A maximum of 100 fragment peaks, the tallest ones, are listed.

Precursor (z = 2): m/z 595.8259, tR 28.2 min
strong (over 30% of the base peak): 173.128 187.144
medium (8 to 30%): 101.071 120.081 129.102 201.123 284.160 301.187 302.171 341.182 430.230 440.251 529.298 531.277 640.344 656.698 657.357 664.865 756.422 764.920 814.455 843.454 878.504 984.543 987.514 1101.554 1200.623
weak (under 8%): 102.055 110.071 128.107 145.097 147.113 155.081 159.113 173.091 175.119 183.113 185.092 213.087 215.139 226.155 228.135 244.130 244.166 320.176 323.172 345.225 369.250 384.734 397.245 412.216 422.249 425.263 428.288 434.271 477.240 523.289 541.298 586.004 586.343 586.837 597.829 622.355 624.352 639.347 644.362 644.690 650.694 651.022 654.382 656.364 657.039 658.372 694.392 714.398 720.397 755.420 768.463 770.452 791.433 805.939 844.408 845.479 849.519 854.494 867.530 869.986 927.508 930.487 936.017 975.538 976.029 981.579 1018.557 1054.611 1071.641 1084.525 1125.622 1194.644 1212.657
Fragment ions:
147.113,y1
531.277,y5
644.362,y6
791.433,y7
1018.557,y10
173.091,b2
129.102,y1-H2O
201.123,y2-NH3
301.187,y3-H2O
302.171,y3-NH3
155.081,b2-H2O
145.097,a2
120.081,immonium F
Candidates, best first:
* TAGGLFLPDTAK (confidence 0.90)
Formula: C54H87N13O17
Error: +2.5 ppm
Share of listed intensity explained: 16%
Bonds covered: 5 of 11
From protein: Co-chaperonin GroES (groES, B2UKV7)
Residues: 22-33
Taxon: Akkermansia muciniphila
Residues the ladder does not order: T1-A2, G3-L5, P8-A11
Likely interfering peptide: SITLPDKVTVKVNGSSVQVEGPK, 4+, precursor 596.34. Ions: y2 244.166, y4 430.230, y5 529.298, y6 657.357, y7 756.422, y8 843.454, b8 854.494, y9 930.487, y10 987.514, b10 1054.611, y11 1101.554, y12 1200.623

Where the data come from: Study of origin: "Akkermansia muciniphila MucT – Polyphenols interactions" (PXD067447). Sample origin: Akkermansia muciniphila ATCC BAA-835. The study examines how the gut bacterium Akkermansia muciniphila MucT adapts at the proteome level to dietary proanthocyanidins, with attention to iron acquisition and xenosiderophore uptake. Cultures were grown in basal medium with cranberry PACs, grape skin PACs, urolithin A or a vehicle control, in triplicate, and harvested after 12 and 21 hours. Digestion protease: trypsin. Spectra from Orbitrap Exploris 480, fragmentation method HCD.